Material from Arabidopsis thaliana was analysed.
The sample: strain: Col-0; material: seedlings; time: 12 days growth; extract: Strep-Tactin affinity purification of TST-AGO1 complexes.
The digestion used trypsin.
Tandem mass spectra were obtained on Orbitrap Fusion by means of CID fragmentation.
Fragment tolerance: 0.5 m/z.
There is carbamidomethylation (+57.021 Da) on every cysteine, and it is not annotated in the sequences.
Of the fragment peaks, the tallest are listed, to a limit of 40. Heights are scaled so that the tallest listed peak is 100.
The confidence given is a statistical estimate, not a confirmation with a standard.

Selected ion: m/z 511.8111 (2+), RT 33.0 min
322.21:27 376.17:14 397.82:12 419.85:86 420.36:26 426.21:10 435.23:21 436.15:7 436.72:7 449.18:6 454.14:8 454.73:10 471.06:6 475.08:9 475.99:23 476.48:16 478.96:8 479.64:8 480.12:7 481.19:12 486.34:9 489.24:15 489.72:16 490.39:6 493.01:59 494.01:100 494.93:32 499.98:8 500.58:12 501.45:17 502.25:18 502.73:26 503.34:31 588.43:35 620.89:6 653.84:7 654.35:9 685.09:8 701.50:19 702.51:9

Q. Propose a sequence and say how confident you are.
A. ALHIVLNSR - 99%

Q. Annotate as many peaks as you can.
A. 322.21 is b3; 376.17 is y3; 419.85 is y7²⁺; 435.23 is b4; 436.15 is b4 iso1; 476.48 is y8²⁺; 489.24 is y4; 502.73 is parent-H2O²⁺; 588.43 is y5; 701.50 is y6; 702.51 is y6 iso1

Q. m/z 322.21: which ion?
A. m/z 322.21 is assigned as b3, that is, the first 3 residues (ALH), charge 1+.

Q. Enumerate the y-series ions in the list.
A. y3, y4, y5, y6, y7 and y8.

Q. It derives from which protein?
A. Autophagy-related protein 13a (ATG13A, Q9SCK0), residues 25 to 33; number of other genes with the same peptide: 4.